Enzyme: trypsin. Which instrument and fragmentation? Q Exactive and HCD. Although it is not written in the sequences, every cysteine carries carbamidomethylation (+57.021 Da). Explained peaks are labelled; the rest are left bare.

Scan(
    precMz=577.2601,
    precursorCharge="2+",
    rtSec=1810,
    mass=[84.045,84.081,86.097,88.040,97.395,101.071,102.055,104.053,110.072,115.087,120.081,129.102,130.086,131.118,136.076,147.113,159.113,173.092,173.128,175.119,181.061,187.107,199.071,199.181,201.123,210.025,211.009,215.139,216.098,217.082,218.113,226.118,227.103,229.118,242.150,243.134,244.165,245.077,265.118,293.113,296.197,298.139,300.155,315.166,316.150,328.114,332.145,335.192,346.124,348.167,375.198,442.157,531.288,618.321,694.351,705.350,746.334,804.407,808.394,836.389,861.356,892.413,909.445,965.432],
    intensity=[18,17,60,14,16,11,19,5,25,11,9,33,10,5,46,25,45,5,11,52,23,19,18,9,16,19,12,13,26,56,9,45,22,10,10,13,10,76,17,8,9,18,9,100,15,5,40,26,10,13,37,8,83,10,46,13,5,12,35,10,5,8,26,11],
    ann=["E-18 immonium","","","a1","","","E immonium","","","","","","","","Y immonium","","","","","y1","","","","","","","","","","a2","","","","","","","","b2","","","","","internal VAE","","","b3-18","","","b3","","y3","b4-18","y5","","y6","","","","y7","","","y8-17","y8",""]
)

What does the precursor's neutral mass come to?
Evaluating 2 × (m/z − 1.00728) gives 1152.506 Da.

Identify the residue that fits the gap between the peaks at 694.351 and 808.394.
Gap of 114.043 observed, consistent with residue mass 114.043 for asparagine (N).

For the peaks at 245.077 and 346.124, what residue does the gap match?
The observed gap, 101.047, agrees with the residue mass of threonine (T), 101.048.

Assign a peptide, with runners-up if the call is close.
1. DETNYGVAER (secure)